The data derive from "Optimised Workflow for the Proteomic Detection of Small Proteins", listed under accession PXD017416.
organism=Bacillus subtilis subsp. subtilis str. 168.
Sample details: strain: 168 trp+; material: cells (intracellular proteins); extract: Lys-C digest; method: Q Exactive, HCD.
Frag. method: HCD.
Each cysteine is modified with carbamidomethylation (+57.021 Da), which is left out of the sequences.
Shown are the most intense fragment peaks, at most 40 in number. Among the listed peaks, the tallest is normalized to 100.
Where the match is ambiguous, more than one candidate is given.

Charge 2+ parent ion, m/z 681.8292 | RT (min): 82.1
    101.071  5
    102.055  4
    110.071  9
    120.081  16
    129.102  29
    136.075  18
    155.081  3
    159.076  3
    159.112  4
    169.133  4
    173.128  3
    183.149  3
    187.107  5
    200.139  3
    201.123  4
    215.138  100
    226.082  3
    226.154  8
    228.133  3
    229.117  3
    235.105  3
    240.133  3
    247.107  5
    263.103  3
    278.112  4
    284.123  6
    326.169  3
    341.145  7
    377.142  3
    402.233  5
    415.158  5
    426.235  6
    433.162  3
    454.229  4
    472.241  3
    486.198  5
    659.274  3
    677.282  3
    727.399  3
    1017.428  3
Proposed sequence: QYGTASSPGEGLPV, uncertain, 60%; anything else, uncertain, 40%
Assignments:
a1 101.071
immonium E 102.055
immonium Y 136.075
PG internal 155.081
GT internal 159.076
y2 215.138
PGE internal 284.123
PGEG internal 341.145
PGEGL internal 454.229
b7-H2O 677.282
b11-H2O 1017.428